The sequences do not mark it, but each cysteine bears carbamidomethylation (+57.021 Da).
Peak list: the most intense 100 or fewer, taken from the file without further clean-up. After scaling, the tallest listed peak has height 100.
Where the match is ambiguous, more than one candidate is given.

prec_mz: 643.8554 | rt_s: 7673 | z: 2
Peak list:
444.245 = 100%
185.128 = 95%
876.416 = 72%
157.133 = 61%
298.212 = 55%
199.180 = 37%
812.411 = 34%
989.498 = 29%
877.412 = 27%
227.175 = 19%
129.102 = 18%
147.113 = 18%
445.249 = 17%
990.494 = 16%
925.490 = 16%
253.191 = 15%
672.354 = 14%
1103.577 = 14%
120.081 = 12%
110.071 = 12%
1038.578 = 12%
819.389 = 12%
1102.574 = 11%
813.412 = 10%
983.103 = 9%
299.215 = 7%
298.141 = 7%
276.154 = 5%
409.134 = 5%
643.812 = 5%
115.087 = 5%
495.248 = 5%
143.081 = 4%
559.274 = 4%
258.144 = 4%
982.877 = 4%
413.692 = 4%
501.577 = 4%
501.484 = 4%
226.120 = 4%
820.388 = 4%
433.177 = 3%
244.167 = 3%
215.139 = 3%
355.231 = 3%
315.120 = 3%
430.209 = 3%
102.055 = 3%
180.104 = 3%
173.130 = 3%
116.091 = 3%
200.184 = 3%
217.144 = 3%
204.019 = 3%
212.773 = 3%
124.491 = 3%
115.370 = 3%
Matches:
1. AILLGM[Oxidation]LDPAEK - 99%
Mods: oxidation on M6
Calculated monoisotopic mass: 1285.6952 Da
Error: +0.8 ppm
Cleavages seen: 9 of 11
Protein: Peroxiredoxin-6 (PRDX6, P30041)
Species: Homo sapiens
Order not shown by the fragments: A1-I2, P9-A10
Assignments: 102.055 is Imm-E; 129.102 is y(1)-H2O; 147.113 is y(1); 157.133 is a(2); 185.128 is b(2); 199.180 is internal IL-CO; 200.184 is internal IL-CO iso1; 227.175 is internal IL; 258.144 is y(2)-H2O; 276.154 is y(2); 298.141 is internal PAE; 298.212 is b(3); 299.215 is b(3) iso1; 433.177 is internal GM[Oxidation]LD; 444.245 is y(4); 445.249 is y(4) iso1; 495.248 is y(9)++; 559.274 is y(5); 672.354 is y(6); 812.411 is y(8)-CH4SO; 813.412 is y(8)-CH4SO iso1; 819.389 is y(7); 820.388 is y(7) iso1; 876.416 is y(8); 877.412 is y(8) iso1; 989.498 is y(9); 990.494 is y(9) iso1; 1038.578 is y(10)-CH4SO; 1102.574 is y(10); 1103.577 is y(10) iso1

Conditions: Taxonomy: Homo sapiens. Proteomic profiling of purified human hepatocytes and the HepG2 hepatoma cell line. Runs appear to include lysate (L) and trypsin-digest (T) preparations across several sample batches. The sample: method: Q Exactive, LC-MS/MS. Method used for fragmentation: HCD.